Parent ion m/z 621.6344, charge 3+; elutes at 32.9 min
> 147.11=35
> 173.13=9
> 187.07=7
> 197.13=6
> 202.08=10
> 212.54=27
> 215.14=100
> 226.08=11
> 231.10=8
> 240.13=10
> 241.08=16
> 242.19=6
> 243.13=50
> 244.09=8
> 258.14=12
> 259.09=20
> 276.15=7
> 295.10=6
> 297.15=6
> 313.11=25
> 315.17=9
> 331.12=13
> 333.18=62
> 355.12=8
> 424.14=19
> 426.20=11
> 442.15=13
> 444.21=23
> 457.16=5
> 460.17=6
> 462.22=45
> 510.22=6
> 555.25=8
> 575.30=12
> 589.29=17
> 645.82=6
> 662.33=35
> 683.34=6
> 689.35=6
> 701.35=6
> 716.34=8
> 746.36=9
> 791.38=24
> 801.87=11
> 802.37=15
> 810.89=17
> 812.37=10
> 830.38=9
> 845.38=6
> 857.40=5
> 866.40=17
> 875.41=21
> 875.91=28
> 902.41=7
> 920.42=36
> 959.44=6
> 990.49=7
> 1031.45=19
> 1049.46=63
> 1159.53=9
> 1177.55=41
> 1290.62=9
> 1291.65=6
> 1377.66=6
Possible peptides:
  IEENSLKEEESIEGEK - 99%
Formula: C77H127N19O34; Calculated mass: 1861.8793 Da; Precursor error: +1.1 ppm; Share of listed intensity explained: 83%; Bonds covered: 15 of 15; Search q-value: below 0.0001; From protein: Chromodomain-helicase-DNA-binding protein 4 (CHD4, Q14839); Organism: Homo sapiens
Fragment matches:
147.11 y1
276.15 y2
333.18 y3
462.22 y4
575.30 y5
662.33 y6
791.38 y7
920.42 y8
1049.46 y9
1177.55 y10
589.29 y10^2
1290.62 y11
645.82 y11^2
1377.66 y12
689.35 y12^2
746.36 y13^2
810.89 y14^2
875.41 y15^2
243.13 b2
701.35 b12^2
258.14 y2-H2O
315.17 y3-H2O
444.21 y4-H2O
902.41 y8-H2O
1031.45 y9-H2O
1159.53 y10-H2O
801.87 y14-H2O^2
802.37 y14-NH3^2
866.40 y15-H2O^2
555.25 b5-H2O
215.14 a2
187.07 int(EG)
202.08 int(NS)
226.08 int(EN-H2O)
231.10 int(EE-CO)
241.08 int(EE-H2O)
242.19 int(LK)
244.09 int(EN)
259.09 int(EE)
313.11 int(ENS-H2O)
331.12 int(ENS)
460.17 int(EENS)
875.91 y15^2 iso1

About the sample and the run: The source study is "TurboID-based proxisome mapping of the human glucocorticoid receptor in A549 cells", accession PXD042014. The sample originates from Homo sapiens. The sample was digested using trypsin. Fragmentation by HCD; spectra measured on Q Exactive HF.